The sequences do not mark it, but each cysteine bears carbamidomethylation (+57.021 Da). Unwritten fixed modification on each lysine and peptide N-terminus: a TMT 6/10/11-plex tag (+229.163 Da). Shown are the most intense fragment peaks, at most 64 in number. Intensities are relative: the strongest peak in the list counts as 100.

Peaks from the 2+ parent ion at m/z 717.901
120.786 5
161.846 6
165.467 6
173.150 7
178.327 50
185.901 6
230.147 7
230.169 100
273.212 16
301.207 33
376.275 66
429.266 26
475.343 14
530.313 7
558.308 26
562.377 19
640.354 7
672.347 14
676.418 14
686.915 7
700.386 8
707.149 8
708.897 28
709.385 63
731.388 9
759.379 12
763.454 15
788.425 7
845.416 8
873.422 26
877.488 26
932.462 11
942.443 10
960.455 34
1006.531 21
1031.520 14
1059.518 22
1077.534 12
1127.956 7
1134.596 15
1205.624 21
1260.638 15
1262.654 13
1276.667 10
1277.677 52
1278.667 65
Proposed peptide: AQENSNSVK
Probability: 0.99
Alternatives: -
Molecular formula: C54[13C]8H105N15[15N]2O21 | Monoisotopic mass: 1433.7880 Da | Intensity explained: 65% | From protein: Activating signal cointegrator 1 (TRIP4, Q15650) | Position in protein: 136-144 | Observed mass: 1433.787 Da | Residues the ladder does not order: none
Peak annotations: y1+ at 376.275, y2+ at 475.343, y3+ at 562.377, y4+ at 676.418, y5+ at 763.454, y6+ at 877.488, y7+ at 1006.531, y8+ at 1134.596, b1+ at 301.207, b2+ at 429.266, b3+ at 558.308, b4+ at 672.347, b5+ at 759.379, b6+ at 873.422, b7+ at 960.455, b8+ at 1059.518, b7-H2O+ at 942.443, a1+ at 273.212, a3+ at 530.313, a5+ at 731.388, a7+ at 932.462, prec-H2O++ at 708.897, prec-NH3++ at 709.385, intact tag at 230.169

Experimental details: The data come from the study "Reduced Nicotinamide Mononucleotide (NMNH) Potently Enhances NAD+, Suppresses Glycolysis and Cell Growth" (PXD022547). The biological material was derived from Homo sapiens. Sample conditions: material: cultured cells. Proteins were digested with trypsin. Precursors were fragmented using HCD; instrument: Orbitrap Fusion Lumos.